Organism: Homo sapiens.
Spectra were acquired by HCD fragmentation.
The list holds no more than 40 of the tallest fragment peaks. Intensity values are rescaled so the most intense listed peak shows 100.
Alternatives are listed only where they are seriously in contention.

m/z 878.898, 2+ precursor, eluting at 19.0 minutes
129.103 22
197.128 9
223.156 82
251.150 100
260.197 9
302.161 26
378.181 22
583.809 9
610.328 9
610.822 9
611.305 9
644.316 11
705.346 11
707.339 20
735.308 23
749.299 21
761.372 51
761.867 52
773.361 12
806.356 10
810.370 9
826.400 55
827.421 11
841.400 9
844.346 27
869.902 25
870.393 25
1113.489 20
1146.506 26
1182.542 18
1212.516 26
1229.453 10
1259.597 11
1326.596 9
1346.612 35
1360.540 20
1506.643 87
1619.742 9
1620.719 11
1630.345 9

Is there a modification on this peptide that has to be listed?
Yes, report carbamidomethylation on C3, carbamidomethylation on C6 and carbamidomethylation on C10.

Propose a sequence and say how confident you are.
HLC[Carbamidomethyl]SLC[Carbamidomethyl]NVEC[Carbamidomethyl]SHLK, 0.99

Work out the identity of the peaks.
260.197 y2+; 644.316 y5+; 773.361 y6+; 1146.506 y9+; 1259.597 y10+; 1346.612 y11+; 1506.643 y12+; 1619.742 y13+; 810.370 y13++; 251.150 b2+; 611.305 b5+; 1113.489 b9+; 1360.540 b11+; 749.299 b12++; 129.103 y1-H2O+; 223.156 a2+; 869.902 precursor-H2O++; 870.393 precursor-NH3++